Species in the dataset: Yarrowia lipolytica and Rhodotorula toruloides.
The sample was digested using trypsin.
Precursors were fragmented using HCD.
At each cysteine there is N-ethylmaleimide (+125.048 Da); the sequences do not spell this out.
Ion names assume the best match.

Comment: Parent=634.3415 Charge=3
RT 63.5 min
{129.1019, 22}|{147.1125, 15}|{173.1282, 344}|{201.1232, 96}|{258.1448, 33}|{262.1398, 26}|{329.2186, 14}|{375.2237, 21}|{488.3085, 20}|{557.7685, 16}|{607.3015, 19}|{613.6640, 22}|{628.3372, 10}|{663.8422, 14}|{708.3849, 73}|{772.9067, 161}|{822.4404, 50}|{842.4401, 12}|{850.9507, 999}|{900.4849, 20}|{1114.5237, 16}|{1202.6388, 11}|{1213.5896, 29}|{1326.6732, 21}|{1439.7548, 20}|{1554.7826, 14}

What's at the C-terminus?
K, that is, lysine.

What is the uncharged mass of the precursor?
From (m/z − 1.00728) × 3 we get 1900.003 Da.

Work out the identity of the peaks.
147.1125 is y1 +K; 262.1398 is y2 +D; 375.2237 is y3 +L; 488.3085 is y4 +L; 1202.6388 is y11; 708.3849 is y13^2 +GR; 772.9067 is y14^2 +E; 822.4404 is y15^2 +V; 850.9507 is y16^2 +G; 900.4849 is y17^2 +V; 201.1232 is b2 +TV; 258.1448 is b3 +G; 129.1019 is y1-H2O; 842.4401 is y16-NH3^2; 173.1282 is a2; 628.3372 is precursor-H2O^3

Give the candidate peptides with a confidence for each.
{"TVGVEGRPEGNFAVLLDK": 0.99}

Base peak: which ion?
The peak at m/z 850.9507 belongs to y16^2, i.e. the last 16 residues (GVEGRPEGNFAVLLDK), charge 2+.